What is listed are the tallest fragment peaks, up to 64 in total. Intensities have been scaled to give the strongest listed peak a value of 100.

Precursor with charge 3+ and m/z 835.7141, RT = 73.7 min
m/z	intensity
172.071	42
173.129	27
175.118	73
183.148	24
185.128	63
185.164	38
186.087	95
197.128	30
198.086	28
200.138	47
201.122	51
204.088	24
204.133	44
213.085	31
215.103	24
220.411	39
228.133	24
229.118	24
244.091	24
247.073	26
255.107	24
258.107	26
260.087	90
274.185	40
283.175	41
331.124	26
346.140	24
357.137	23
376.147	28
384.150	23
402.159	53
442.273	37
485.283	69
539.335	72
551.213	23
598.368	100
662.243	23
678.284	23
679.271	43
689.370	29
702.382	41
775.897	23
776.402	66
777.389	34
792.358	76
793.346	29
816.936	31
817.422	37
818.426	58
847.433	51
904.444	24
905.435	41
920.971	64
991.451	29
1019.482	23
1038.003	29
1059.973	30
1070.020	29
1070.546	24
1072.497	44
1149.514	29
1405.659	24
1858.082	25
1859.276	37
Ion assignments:
186.087  b2
204.133  y2
255.107  b3-H2O
551.213  y5
662.243  y6-NH3
679.271  y6
792.358  y7
905.435  y8
1059.973  y19++
1149.514  y10
Shortlist: {"NASNPLAHYDTTADEILQQ(deam)CDGK": "strong, 85%"}
Formula: C104H161N29O41S | Theoretical neutral mass: 2504.1125 Da | Explained intensity: 17% | Bonds covered: 8 of 22 | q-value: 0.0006 | Species: Homo sapiens | Precursor neutral mass: 2504.120 Da | Stretches of unproven order: N1-A2, S3-N4, P5-A13, D14-E15, Q19-D21, G22-K23

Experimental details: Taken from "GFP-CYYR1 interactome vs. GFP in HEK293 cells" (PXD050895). Sample from Homo sapiens. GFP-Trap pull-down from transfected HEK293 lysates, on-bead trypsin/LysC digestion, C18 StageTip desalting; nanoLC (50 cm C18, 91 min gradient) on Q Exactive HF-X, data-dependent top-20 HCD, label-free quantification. Experimental condition: strain: HEK293; material: cell lysate; extract: GFP-Trap affinity pull-down. The enzyme used for digestion was trypsin. Spectra from Q Exactive HF-X, fragmentation method HCD.